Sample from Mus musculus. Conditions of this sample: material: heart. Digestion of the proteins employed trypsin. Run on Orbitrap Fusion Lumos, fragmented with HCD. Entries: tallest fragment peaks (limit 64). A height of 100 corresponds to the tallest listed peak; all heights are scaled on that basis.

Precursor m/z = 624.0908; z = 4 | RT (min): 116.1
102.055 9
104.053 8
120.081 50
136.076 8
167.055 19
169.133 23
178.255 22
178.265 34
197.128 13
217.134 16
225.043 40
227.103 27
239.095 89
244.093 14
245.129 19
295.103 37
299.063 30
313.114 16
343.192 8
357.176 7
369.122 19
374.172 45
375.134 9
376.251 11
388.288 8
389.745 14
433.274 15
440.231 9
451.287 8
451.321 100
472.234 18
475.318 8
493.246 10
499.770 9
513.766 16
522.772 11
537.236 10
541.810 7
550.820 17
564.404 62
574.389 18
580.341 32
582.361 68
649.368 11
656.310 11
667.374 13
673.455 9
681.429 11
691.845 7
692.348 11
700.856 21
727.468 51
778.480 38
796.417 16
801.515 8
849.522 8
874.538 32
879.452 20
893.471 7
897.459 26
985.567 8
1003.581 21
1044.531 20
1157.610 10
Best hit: (+304.21)-AGFSETFLNEMIAPVMK(+304.21), 0.99
Modifications: a TMTpro tag on the N-terminus and a TMTpro tag on K17; Molecular formula: C101[13C]14H183N21[15N]4O31S2; Cleavages seen: 13 of 16; Protein's organism: Mus musculus; Order not fixed by the main ion series: N9-I12
Fragment annotation: immonium E 102.06, immonium M 104.05, immonium F 120.08, int LNE 357.18, int EMI 374.17, int NEM 375.13, b(1) 376.25, y(4)²⁺ 389.75, b(2) 433.27, y(1) 451.32, b(3) 580.34, y(2) 582.36, b(4)-H2O 649.37, b(4) 667.37, y(3) 681.43, y(4) 778.48, b(5) 796.42, y(5) 849.52, b(6)-H2O 879.45, b(6) 897.46, b(7) 1044.53, b(8) 1157.61